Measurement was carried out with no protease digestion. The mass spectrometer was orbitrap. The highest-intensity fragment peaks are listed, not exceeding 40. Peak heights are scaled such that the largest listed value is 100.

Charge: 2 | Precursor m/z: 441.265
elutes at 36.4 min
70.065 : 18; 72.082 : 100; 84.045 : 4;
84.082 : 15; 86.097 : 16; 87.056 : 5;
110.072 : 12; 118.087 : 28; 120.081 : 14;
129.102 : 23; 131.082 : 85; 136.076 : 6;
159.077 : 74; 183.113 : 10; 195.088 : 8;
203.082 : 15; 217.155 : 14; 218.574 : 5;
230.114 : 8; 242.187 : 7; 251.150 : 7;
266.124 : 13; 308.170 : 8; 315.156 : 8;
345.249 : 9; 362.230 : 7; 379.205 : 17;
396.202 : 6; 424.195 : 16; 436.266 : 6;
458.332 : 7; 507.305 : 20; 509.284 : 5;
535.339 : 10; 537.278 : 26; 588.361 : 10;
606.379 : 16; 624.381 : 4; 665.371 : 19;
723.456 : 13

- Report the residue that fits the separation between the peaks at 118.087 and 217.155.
  gap=99.068; residue=valine (V); residue mass=99.068

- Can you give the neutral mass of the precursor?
  From (m/z − 1.00728) × 2 we get 880.515 Da.

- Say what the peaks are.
  118.09 y1+; 217.16 y2+; 345.25 y3+; 458.33 y4+; 723.46 y7+; 362.23 y7++; 159.08 b2+; 230.11 b3+; 424.20 b5+; 537.28 b6+; 665.37 b7+; 131.08 a2+; 396.20 a5+; 509.28 a6+; 195.09 int(GH); 242.19 int(LK); 251.15 int(HL); 266.12 int(AGH); 308.17 int(GHL); 436.27 int(GHLK); 72.08 Imm-V; 84.08 Imm-K-NH3; 86.10 Imm-L/I; 110.07 Imm-H

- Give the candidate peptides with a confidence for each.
  1) SAAGHLKVV - confident

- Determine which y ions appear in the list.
  y1, y2, y3, y4 and y7.

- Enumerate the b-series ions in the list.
  b2, b3, b5, b6 and b7.

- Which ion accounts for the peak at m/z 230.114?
  mz=230.114; ion=b3+; description=the first 3 residues (SAA), charge 1+